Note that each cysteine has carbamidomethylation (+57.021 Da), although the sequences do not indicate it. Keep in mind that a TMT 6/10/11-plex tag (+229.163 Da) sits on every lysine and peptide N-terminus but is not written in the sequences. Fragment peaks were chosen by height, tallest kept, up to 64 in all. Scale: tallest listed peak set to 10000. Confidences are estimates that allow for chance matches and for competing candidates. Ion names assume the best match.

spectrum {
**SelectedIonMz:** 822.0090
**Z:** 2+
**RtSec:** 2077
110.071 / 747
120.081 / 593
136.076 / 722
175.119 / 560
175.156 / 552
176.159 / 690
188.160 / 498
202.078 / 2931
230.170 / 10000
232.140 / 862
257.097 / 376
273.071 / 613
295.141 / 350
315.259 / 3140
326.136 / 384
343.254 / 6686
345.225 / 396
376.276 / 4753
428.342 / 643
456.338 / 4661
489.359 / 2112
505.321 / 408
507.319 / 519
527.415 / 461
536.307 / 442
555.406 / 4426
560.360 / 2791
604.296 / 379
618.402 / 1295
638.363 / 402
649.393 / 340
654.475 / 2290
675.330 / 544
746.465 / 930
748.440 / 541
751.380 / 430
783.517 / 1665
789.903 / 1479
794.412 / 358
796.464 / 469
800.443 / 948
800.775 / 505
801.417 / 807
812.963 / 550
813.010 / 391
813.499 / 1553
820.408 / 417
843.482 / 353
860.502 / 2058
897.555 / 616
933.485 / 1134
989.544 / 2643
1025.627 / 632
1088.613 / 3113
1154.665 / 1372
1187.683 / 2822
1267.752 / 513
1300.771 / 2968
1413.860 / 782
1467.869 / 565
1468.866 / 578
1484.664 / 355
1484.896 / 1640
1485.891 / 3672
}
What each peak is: 376.276 (y(1)), 489.359 (y(2)), 618.402 (y(3)), 746.465 (y(4)), 860.502 (y(5)), 989.544 (y(6)), 1088.613 (y(7)), 1187.683 (y(8)), 1300.771 (y(9)), 343.254 (b(1)), 456.338 (b(2)), 555.406 (b(3)), 654.475 (b(4)), 783.517 (b(5)), 897.555 (b(6)), 1025.627 (b(7)), 1154.665 (b(8)), 1267.752 (b(9)), 843.482 (y(5)-NH3), 315.259 (a(1)), 428.342 (a(2)), 527.415 (a(3)), 813.010 (prec-H2O^2+), 813.499 (prec-NH3^2+), 230.170 (tag ion)
Peptide call: IIVVENQELK - secure
Modified residues: only the fixed ones | Elemental formula: C69[13C]8H133N15[15N]2O21 | Precursor mass error: -2.2 ppm | Share of listed intensity explained: 66% | Backbone bonds with an ion: 9 of 9 | Observed mass: 1642.003 Da | Order taken from the database: none

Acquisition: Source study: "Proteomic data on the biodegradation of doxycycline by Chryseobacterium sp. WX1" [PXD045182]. In terms of species, the sample is from Chryseobacterium sp. P567. Sample conditions: strain: WX1; material: cells; time: 24 h; medium: doxycycline degradation medium. The sample was digested using trypsin. Setup: Orbitrap Exploris 480, HCD.